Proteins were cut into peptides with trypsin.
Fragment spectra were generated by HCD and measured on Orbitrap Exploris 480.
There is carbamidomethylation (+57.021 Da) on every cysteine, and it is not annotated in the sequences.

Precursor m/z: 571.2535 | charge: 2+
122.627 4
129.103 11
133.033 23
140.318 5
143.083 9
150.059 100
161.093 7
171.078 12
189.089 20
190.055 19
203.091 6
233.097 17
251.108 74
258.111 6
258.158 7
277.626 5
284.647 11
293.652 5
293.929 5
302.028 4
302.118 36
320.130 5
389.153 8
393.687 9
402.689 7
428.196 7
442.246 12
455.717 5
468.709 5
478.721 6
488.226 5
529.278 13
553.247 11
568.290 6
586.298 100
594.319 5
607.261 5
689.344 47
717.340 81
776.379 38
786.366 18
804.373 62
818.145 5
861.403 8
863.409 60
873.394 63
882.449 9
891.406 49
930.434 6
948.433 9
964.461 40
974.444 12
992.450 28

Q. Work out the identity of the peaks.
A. y1+ 150.059; int. ST-CO 161.093; int. ST-H2O 171.078; int. ST 189.089; y2-H2O+ 233.097; y2+ 251.108; b2+ 258.158; b6-H2O++ 284.647; b6++ 293.652; y3-H2O+ 320.130; b8-H2O++ 393.687; b8++ 402.689; b4+ 442.246; b5+ 529.278; b6-H2O+ 568.290; b6+ 586.298; a7+ 689.344; b7+ 717.340; a8+ 776.379; b8-H2O+ 786.366; b8+ 804.373; a9+ 863.409; b9-H2O+ 873.394; b9+ 891.406; a10+ 964.461; b10-H2O+ 974.444; b10+ 992.450

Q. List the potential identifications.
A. RTPSSGMSSTM, 0.99

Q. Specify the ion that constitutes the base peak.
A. The peak at m/z 150.059 is assigned to y1+, which represents the last residue (M), charge 1+.

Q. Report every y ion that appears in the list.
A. y1 and y2.